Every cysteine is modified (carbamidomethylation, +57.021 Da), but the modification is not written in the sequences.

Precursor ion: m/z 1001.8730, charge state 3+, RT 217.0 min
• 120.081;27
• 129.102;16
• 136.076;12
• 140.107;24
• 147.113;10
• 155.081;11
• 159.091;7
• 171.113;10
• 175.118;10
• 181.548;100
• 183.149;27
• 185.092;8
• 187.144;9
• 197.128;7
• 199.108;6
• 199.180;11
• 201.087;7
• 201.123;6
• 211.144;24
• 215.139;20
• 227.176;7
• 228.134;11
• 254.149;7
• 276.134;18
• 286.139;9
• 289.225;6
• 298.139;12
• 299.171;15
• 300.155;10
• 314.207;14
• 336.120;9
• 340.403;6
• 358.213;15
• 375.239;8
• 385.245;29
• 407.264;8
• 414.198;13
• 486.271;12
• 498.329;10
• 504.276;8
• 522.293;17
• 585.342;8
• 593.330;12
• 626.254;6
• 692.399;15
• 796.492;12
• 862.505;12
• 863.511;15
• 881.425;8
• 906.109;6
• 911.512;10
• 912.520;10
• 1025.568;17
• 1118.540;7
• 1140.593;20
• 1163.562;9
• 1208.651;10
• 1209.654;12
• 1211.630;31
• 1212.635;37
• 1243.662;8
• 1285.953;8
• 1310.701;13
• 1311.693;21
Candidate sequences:
* TIVAINK[Propionyl]DPEAPIFQVADYGIVADLFK | highly likely
Modified residues: propionylation on K7
Elemental formula: C141H219N31O41
Calculated monoisotopic mass: 3002.6005 Da
Mass error: -1.1 ppm
Backbone bonds with an ion: 17 of 26
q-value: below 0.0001
From protein: Electron transfer flavoprotein subunit alpha, mitochondrial (ETFA, P13804)
Taxon: Homo sapiens
Neutral mass: 3002.597 Da
Order not shown by the fragments: T1-I2, N6-K7, P9-A11, P12-Q15, G20-I21, L25-F26
Peak annotations: 147.113 [y1], 407.264 [y3], 522.293 [y4], 593.330 [y5], 692.399 [y6], 862.505 [y8], 1025.568 [y9], 1140.593 [y10], 1211.630 [y11], 1310.701 [y12], 215.139 [b2], 314.207 [b3], 385.245 [b4], 498.329 [b5], 796.492 [b7], 911.512 [b8], 1208.651 [b11], 129.102 [y1-H2O], 504.276 [y4-H2O], 197.128 [b2-H2O], 187.144 [a2], 286.139 [internal-VAD], 298.139 [internal-PEA], 299.171 [internal-AIN], 300.155 [internal-ADL], 336.120 [internal-DYG], 358.213 [internal-PIF], 414.198 [internal-NK[Propionyl]D], 486.271 [internal-PIFQ], 585.342 [internal-PIFQV], 120.081 [immonium F], 136.076 [immonium Y], 912.520 [b8 13C], 1209.654 [b11 13C], 1212.635 [y11 13C]

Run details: Species listed for the study: Escherichia coli and Homo sapiens. Conditions of this sample: strain: A549; material: cells; treatment: no fixation; dose: 1 mM labeling reagent; time: 30 min labeling; medium: Ham's F-12K with 10% FBS. Proteins were cut into peptides with trypsin. Acquisition: HCD on Orbitrap Eclipse.